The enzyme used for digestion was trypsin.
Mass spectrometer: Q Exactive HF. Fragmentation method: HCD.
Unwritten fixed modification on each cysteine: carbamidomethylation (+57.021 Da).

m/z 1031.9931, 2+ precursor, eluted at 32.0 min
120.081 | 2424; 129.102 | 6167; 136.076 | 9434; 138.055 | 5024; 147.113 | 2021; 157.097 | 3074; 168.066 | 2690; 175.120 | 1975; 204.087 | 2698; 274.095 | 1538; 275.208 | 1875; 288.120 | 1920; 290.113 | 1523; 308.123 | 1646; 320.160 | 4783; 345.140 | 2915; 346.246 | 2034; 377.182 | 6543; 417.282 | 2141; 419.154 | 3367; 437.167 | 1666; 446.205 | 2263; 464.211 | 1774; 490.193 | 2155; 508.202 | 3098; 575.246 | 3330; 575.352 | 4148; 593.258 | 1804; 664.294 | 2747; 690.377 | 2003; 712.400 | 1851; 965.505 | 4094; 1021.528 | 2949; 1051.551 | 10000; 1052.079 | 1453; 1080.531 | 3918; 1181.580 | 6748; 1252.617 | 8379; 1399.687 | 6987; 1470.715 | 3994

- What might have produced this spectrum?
  [Carbamyl]-LYGSEAFATDFQDSAAAKK - high

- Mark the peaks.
  immonium F = 120.081; a1 = 129.102; immonium Y = 136.076; y1 = 147.113; b1 = 157.097; y2 = 275.208; SEA internal = 288.120; YGS-H2O internal = 290.113; YGS internal = 308.123; b2 = 320.160; GSEA internal = 345.140; y3 = 346.246; b3 = 377.182; y4 = 417.282; YGSE internal = 437.167; b4-H2O = 446.205; b4 = 464.211; b5-H2O = 575.246; y6 = 575.352; b5 = 593.258; b6 = 664.294; y7 = 690.377; y9 = 965.505; y10 = 1080.531; y11 = 1181.580; y12 = 1252.617; y13 = 1399.687; y14 = 1470.715